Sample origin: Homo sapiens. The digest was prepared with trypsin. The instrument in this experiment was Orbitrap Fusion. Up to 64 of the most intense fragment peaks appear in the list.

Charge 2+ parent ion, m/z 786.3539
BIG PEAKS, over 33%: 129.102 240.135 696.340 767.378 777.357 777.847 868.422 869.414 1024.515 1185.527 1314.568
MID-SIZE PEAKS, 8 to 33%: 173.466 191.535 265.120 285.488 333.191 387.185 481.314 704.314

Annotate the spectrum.
333.191 [y3 +ASR], 696.340 [y6 +TFD], 767.378 [y7 +A], 868.422 [y8 +T], 1024.515 [y10 +GV], 1185.527 [y11 +C(cm)], 1314.568 [y12 +E], 387.185 [b3 +EKE], 240.135 [b2-H2O], 777.357 [prec-H2O++], 777.847 [prec-NH3++]

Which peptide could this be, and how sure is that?
EKEC(cm)GVTATFDASR (confident, 99%)

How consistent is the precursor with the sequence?
We calculate m/z 786.3539, so the error is -0.1 ppm.

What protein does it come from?
Protein numb homolog (NUMB, P49757), residues 173 to 186.

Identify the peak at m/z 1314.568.
Peak m/z 1314.568 -> y12: the last 12 residues (ECGVTATFDASR), charge 1+.